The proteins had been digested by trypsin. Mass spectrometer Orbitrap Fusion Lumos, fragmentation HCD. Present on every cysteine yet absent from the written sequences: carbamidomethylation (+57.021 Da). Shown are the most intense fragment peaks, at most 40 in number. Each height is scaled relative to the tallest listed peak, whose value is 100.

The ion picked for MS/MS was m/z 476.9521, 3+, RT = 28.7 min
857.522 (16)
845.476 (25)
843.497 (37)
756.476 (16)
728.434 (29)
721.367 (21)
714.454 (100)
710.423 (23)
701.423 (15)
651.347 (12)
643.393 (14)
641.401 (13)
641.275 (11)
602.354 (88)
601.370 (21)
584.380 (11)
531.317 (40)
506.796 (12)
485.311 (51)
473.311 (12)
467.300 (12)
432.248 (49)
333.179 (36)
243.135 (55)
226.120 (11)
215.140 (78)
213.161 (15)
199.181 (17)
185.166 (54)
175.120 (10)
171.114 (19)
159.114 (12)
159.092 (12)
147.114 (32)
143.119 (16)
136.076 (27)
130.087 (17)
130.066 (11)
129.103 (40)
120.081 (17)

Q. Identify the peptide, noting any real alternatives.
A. {"KLGSVVGSVAVVGEK": "99%"}

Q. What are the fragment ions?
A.
129.103  y1-H2O
130.087  y1-NH3
143.119  int(LG-CO)
147.114  y1
171.114  int(LG)
333.179  y3
432.248  y4
467.300  b5-H2O
485.311  b5
531.317  y5
584.380  b6
602.354  y6
641.401  b7
701.423  y7
710.423  b8-H2O
728.434  b8
845.476  y9